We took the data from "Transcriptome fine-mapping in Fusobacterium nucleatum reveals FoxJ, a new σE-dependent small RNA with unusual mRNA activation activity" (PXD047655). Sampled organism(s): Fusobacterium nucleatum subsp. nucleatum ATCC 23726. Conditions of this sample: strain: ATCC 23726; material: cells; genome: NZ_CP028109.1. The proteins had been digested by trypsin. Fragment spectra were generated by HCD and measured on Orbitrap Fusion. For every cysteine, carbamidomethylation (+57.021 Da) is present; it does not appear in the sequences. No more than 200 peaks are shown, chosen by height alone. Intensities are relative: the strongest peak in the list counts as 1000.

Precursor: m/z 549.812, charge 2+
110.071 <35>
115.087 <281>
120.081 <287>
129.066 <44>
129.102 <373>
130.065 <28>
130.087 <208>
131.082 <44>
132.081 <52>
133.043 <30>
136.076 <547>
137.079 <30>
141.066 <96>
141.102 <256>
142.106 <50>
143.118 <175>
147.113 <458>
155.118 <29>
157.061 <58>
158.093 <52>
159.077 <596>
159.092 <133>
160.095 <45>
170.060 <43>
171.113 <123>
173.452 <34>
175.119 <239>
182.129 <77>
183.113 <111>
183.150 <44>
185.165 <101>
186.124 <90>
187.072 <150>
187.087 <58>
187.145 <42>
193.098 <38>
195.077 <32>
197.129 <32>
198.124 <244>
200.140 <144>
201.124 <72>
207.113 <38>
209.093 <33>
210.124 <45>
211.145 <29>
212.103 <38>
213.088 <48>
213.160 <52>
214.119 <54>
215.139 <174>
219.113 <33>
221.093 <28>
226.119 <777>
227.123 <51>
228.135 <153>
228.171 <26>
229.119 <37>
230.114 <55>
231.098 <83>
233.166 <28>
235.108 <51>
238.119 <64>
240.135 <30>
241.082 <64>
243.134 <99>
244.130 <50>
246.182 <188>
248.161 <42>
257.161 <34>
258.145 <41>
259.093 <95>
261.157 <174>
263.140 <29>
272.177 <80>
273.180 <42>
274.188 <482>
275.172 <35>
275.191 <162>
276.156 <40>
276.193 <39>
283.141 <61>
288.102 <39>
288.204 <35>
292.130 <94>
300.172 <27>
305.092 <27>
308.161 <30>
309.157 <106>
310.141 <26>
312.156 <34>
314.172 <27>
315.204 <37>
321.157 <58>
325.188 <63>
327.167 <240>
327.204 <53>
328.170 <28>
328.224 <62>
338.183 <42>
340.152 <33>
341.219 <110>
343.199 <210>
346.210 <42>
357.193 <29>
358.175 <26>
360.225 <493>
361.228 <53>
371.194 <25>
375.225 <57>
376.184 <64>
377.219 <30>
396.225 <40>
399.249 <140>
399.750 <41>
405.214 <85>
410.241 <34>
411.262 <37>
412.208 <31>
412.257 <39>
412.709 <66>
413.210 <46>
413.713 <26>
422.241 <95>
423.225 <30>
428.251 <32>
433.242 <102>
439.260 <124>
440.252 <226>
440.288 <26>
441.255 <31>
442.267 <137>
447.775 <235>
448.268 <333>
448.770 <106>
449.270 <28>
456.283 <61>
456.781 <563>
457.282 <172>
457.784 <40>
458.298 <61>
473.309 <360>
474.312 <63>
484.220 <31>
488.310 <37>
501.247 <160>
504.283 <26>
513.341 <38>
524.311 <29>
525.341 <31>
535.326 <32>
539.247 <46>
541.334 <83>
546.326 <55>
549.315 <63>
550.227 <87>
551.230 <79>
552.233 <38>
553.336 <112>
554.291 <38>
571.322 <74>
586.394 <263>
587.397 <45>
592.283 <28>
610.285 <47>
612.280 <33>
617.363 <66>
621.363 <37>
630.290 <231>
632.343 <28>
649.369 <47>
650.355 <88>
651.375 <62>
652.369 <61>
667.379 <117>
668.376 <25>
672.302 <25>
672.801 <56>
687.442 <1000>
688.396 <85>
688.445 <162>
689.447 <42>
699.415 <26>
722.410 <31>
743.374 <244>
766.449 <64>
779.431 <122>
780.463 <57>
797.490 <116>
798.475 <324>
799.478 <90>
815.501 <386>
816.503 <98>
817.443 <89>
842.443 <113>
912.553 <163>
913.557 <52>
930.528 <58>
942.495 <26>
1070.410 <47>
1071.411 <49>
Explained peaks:
- y6, 687.442
- a2, 159.077
- y8^2+, 456.781
- y3, 360.225
- y1, 147.113
- y7, 815.501
- y1-H2O, 129.102
- y4, 473.309
- y8-NH3^2+, 448.268
- y7-NH3, 798.475
- y5, 586.394
- internal PQT, 327.167
- y8-H2O^2+, 447.775
- internal PQTL, 440.252
- y3-NH3, 343.199
- y1-NH3, 130.087
- y2, 246.182
- y8^2+ iso1, 457.282
- y8, 912.553
- y6 iso1, 688.445
- b2, 187.072
- y7-H2O^2+, 399.249
- internal TLIN, 442.267
- internal PQTLIN, 667.379
- y7-H2O, 797.490
- internal PQTLI, 553.336
- internal LIN, 341.219
- y8-NH3^2+ iso1, 448.770
- internal PQT-H2O, 309.157
- y7 iso1, 816.503
- y7-NH3 iso1, 799.478
- y4 iso1, 474.312
- internal TLI, 328.224
- y4-NH3, 456.283
- internal INV, 327.204
- y3 iso1, 361.228
- y8 iso1, 913.557
- y5 iso1, 587.397
- y6 iso2, 689.447
- y7-H2O^2+ iso1, 399.750
- y8^2+ iso2, 457.784
- internal PQTL iso1, 441.255
- internal PQT iso1, 328.170
- y8-NH3^2+ iso2, 449.270
- internal LINV, 440.288
- y2-H2O, 228.171
- internal PQTLIN iso1, 668.376
Sequences that fit:
#1 DAPQTLINVK 99%
Modified residues: none
Monoisotopic mass: 1097.6081 Da
Species: Fusobacterium nucleatum
Measured neutral mass: 1097.609 Da
Order not shown by the fragments: D1-A2
Probable co-eluting peptide: TGYGAYLVEK (2+, m/z 550.79): y2 276.156, y3 375.225, y4 488.310, y5 651.375, y6 722.410, y7 779.431, y8 942.495